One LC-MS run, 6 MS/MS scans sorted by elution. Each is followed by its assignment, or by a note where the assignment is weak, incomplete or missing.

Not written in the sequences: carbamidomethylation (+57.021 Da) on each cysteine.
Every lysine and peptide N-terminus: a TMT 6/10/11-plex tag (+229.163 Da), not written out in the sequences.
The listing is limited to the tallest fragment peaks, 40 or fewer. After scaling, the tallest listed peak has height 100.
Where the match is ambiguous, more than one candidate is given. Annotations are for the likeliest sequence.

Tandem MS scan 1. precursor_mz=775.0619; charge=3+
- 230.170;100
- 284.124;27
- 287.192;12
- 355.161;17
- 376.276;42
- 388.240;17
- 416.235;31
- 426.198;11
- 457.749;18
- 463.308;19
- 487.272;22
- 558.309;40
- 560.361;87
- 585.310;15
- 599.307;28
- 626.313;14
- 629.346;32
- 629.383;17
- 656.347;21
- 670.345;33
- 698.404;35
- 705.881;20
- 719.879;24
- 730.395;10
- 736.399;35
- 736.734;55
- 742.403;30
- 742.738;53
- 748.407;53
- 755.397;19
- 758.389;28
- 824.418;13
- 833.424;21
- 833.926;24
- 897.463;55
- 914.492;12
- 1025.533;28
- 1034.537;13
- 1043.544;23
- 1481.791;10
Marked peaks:
y1	376.28
y8++	599.31
y10++	670.35
y11++	719.88
y9-NH3++	626.31
intact tag	230.17
Best candidate: NDDVDPVAASAEYELEK [65%]
Neutral mass: 2322.164 Da

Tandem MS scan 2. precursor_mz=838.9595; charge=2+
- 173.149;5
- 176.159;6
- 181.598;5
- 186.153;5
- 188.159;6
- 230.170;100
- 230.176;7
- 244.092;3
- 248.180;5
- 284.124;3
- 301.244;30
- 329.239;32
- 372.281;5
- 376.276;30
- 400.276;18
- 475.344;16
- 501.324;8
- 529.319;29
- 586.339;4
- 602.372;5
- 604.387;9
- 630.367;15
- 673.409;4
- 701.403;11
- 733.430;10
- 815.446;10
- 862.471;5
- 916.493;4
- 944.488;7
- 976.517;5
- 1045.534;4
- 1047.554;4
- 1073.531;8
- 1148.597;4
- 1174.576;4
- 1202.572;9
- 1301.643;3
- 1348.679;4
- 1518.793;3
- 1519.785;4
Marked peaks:
y1	376.28
y2	475.34
y3	604.39
y4	733.43
y5	862.47
y6	976.52
y7	1047.55
y8	1148.60
y10	1348.68
b1	329.24
b2	400.28
b3	529.32
b4	630.37
b5	701.40
b6	815.45
b7	944.49
b8	1073.53
b9	1202.57
b10	1301.64
a1	301.24
a2	372.28
a3	501.32
a4	602.37
a5	673.41
a7	916.49
a8	1045.53
a9	1174.58
int(NE)	244.09
intact tag	230.17
Best candidate: VAETANEEEVK [99%]
PTMs: only the fixed ones
Explained intensity: 88%
Backbone bonds with an ion: 10 of 10
Neutral mass: 1675.904 Da

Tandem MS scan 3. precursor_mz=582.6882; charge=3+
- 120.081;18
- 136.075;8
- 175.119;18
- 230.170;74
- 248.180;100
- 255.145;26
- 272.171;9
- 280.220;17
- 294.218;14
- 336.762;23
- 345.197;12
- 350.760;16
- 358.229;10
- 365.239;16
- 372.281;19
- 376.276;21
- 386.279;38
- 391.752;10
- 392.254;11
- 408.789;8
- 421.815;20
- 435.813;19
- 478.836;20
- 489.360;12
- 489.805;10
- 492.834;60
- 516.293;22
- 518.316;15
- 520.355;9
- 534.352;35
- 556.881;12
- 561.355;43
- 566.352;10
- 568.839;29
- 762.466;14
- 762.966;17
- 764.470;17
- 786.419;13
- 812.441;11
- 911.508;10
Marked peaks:
y1	175.12
y2	272.17
y4	516.29
b1++	294.22
b2++	350.76
b3++	386.28
b4++	435.81
b5++	492.83
b6++	566.35
y2-NH3	255.15
y7-CH4SO	812.44
y8-CH4SO	911.51
precursor-CH4SO+++	561.36
immonium F	120.08
intact tag	230.17
Best candidate: KLAVNM(ox)VPFPR [99%]
PTMs: oxidation on M6
Explained intensity: 45%
Backbone bonds with an ion: 9 of 10
Neutral mass: 1745.043 Da

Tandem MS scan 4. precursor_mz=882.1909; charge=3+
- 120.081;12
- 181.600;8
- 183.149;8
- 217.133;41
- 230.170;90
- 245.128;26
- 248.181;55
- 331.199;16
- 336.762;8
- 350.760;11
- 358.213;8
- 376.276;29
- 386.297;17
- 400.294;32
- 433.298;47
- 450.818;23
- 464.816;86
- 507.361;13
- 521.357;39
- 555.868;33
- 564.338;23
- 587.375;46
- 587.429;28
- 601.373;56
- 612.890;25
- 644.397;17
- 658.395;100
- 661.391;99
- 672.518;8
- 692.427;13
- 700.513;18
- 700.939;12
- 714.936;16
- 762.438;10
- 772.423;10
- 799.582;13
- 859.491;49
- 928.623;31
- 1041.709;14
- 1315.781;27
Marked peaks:
y1	376.28
y2	433.30
y3	564.34
y4	661.39
y4++	331.20
y5	762.44
y6	859.49
b1	587.43
b2	700.51
b2++	350.76
b3	799.58
b3++	400.29
b4	928.62
b4++	464.82
b5	1041.71
b5++	521.36
b6++	601.37
b7	1315.78
b7++	658.40
b8++	714.94
a2	672.52
int(PF-CO)	217.13
int(PF)	245.13
int(LPF)	358.21
immonium F	120.08
intact tag	230.17
Best candidate: KLVELCNLPFLPTPMGK [99%]
PTMs: only the fixed ones
Explained intensity: 76%
Backbone bonds with an ion: 14 of 16
Neutral mass: 2643.551 Da

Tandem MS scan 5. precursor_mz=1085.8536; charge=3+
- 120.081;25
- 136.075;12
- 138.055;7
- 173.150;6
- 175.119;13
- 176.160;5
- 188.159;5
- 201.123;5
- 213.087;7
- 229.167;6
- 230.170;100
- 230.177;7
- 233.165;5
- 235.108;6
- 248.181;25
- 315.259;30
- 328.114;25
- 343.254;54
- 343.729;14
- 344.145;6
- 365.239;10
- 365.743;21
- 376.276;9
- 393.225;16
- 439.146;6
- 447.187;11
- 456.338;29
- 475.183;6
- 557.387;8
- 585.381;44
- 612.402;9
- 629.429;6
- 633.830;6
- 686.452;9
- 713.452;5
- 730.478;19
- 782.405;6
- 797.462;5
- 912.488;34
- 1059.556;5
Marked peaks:
y1	175.12
y3	629.43
y4	730.48
y4++	365.74
y8++	633.83
b1	343.25
b2	456.34
b3	585.38
b5	797.46
b6	912.49
b7	1059.56
y3-NH3	612.40
y4-NH3	713.45
a1	315.26
a3	557.39
int(PD)	213.09
int(PDD)	328.11
int(LDD)	344.15
int(PDDF)	475.18
immonium F	120.08
immonium Y	136.08
intact tag	230.17
Best candidate: ILEPDDFLDDLDDEDYEEDTPKR [90%]
PTMs: only the fixed ones
Explained intensity: 75%
Backbone bonds with an ion: 10 of 22
Neutral mass: 3254.539 Da

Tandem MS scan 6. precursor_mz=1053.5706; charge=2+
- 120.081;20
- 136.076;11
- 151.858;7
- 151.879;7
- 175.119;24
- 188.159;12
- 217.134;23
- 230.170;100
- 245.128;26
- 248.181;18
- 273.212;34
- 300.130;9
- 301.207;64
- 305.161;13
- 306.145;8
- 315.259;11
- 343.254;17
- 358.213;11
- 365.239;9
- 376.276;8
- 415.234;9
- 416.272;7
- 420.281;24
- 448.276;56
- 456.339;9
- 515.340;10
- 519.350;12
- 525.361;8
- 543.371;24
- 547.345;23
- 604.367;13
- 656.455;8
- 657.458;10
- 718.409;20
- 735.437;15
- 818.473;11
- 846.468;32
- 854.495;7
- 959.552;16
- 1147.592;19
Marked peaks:
y1	175.12
y9	1147.59
b1	301.21
b2	448.28
b3	547.35
b4	604.37
b5	718.41
b6	846.47
b7	959.55
y2-NH3	305.16
a1	273.21
a2	420.28
a3	519.35
a6	818.47
int(PF-CO)	217.13
int(PF)	245.13
int(GNQ)	300.13
int(GFT)	306.15
int(LPF)	358.21
int(PFIG)	415.23
immonium F	120.08
immonium Y	136.08
intact tag	230.17
Best candidate: AFVGNQLPFIGFTYFR [99%]
PTMs: only the fixed ones
Explained intensity: 75%
Backbone bonds with an ion: 8 of 15
Neutral mass: 2105.127 Da

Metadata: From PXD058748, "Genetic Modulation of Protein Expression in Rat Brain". Sampled organism(s): Rattus norvegicus. The sample: material: whole brain. Cleaved with trypsin. Acquisition details: instrument Orbitrap Fusion, fragmentation HCD.